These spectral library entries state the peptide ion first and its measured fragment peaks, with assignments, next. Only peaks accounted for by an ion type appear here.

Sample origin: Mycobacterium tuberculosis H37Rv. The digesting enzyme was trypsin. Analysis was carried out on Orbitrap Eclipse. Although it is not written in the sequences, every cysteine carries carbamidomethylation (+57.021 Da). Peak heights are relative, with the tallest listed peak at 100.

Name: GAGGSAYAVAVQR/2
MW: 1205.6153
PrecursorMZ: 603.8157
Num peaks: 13
175.119 63 y1
299.172 15 internal AVQ
303.176 35 y2
383.166 14 b6-H2O
402.245 16 y3
473.285 48 y4
572.348 53 y5
595.310 22 p-NH3 2+
643.391 100 y6
805.388 27 b10
877.489 59 y8
964.527 26 y9
1078.557 21 y11
Confidence: 99%

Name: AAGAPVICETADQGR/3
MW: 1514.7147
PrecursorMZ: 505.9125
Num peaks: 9
115.086 34 a2
175.119 70 y1
200.103 60 b3
360.200 81 y3
475.230 49 y4
546.265 62 y5
647.313 56 y6
776.349 59 y7
936.386 100 y8
Confidence: 99%

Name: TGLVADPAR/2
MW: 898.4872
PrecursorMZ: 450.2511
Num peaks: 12
159.076 15 b2
175.119 30 y1
246.156 4 y2
272.162 20 b3
326.184 9 y3-NH3
343.210 100 y3
441.215 6 y4-NH3
458.239 8 y4
529.275 38 y5
628.343 42 y6
741.426 8 y7
798.451 5 y8
Confidence: 99%